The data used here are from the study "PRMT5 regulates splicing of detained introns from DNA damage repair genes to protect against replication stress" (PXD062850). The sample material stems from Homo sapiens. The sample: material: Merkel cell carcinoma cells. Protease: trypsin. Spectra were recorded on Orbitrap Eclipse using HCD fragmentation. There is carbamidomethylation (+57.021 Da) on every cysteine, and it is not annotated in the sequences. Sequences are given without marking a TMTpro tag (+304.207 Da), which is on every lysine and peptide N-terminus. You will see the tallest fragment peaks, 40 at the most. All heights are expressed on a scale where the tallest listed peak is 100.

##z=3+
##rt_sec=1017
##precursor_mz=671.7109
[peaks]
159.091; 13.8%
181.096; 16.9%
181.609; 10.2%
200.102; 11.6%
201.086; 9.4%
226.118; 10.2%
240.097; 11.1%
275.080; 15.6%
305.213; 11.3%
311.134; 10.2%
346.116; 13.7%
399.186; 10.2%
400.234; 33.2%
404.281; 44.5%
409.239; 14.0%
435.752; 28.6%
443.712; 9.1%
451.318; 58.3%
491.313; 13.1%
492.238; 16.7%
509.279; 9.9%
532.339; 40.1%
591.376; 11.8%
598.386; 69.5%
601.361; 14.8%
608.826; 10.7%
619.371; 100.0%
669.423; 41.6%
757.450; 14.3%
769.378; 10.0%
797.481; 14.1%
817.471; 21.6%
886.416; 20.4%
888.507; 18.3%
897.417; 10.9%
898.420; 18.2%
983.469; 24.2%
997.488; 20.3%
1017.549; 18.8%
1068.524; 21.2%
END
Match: VSQPTAEQAQAFK (prob. 0.99)
Modifications: only the fixed ones
Calculated mass: 2012.1188 Da
Mass error: -3.9 ppm
Share of listed intensity explained: 55%
Bond coverage: 10 of 12
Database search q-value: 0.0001
Taxon: Homo sapiens
Fragment matches:
* 200.102 = internal QA
* 201.086 = internal AE
* 226.118 = internal QP
* 305.213 = whole tag
* 399.186 = internal PTAE
* 404.281 = b1
* 451.318 = y1
* 491.313 = b2
* 591.376 = a3
* 598.386 = y2
* 601.361 = b3-H2O
* 619.371 = b3
* 669.423 = y3
* 797.481 = y4
* 817.471 = b5
* 888.507 = b6
* 1017.549 = b7